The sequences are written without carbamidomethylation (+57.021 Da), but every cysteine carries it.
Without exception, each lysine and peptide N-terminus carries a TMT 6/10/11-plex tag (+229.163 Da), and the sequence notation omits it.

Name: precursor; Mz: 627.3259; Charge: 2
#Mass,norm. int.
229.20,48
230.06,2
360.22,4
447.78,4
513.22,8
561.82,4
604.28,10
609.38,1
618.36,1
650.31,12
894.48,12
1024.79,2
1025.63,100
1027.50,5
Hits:
1) AEGYPFMPL (good)
PTMs: only the fixed ones; Intensity explained: 91%; Protein match: V-type proton ATPase subunit a (PAPYR_10425, A0ABQ8U8U1); Location: 785-793; Organism: Paratrimastix pyriformis; Observed mass: 1252.637 Da; Termini: one end was not made by the enzyme; Residues the ladder does not order: A1-Y4, P5-F6
Fragment ions: y2 (229.20) | y3 (360.22) | b6^2+ (447.78) | b8^2+ (561.82) | y5 (604.28) | b4 (650.31) | b6 (894.48) | b7 (1025.63)

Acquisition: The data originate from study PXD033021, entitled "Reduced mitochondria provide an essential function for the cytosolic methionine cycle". Derived from Paratrimastix pyriformis. Sample conditions: material: cells; tmt channels: differential centrifugation subcellular fractions (LOPIT). The protease here was trypsin. Note that the data were acquired on Orbitrap Fusion with CID fragmentation. Fragment m/z values are accurate only to about 0.5.